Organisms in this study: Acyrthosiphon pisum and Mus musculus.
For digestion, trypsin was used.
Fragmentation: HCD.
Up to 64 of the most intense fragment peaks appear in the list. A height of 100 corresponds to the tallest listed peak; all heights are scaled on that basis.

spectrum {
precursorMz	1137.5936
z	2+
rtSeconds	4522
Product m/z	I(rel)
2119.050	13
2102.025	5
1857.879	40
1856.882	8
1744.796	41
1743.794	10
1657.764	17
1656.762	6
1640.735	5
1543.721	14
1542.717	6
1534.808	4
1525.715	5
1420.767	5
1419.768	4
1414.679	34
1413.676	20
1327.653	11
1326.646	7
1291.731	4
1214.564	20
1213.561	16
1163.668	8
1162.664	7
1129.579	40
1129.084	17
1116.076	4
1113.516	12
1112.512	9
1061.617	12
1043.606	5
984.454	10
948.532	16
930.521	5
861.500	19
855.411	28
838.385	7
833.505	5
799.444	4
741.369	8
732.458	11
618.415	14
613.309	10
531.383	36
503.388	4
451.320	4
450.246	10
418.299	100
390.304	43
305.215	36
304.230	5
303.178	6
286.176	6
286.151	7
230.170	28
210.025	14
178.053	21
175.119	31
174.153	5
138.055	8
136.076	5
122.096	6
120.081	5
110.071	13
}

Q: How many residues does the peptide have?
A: Peptide length = 16 residues.

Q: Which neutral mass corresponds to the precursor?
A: From (m/z − 1.00728) × 2 we get 2273.173 Da.

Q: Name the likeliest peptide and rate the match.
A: (+304.21)-ILSNESLTQENQYFQR - 99%

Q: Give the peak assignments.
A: 120.081 [F immonium]; 136.076 [Y immonium]; 175.119 [y1+]; 286.151 [y2-NH3+]; 303.178 [y2+]; 305.215 [tag ion]; 390.304 [a1+]; 418.299 [b1+]; 450.246 [y3+]; 503.388 [a2+]; 531.383 [b2+]; 613.309 [y4+]; 618.415 [b3+]; 732.458 [b4+]; 741.369 [y5+]; 833.505 [a5+]; 838.385 [y6-NH3+]; 855.411 [y6+]; 861.500 [b5+]; 930.521 [b6-H2O+]; 948.532 [b6+]; 984.454 [y7+]; 1043.606 [b7-H2O+]; 1061.617 [b7+]; 1112.512 [y8+]; 1113.516 [y8+ iso1]; 1129.084 [parent-NH3++]; 1129.579 [parent-NH3++ iso1]; 1162.664 [b8+]; 1163.668 [b8+ iso1]; 1213.561 [y9+]; 1214.564 [y9+ iso1]; 1326.646 [y10+]; 1413.676 [y11+]; 1419.768 [b10+]; 1420.767 [b10+ iso1]; 1542.717 [y12+]; 1656.762 [y13+]; 1743.794 [y14+]; 1856.882 [y15+]

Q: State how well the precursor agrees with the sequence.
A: Theory gives m/z 1137.5879; the error is then +5.0 ppm.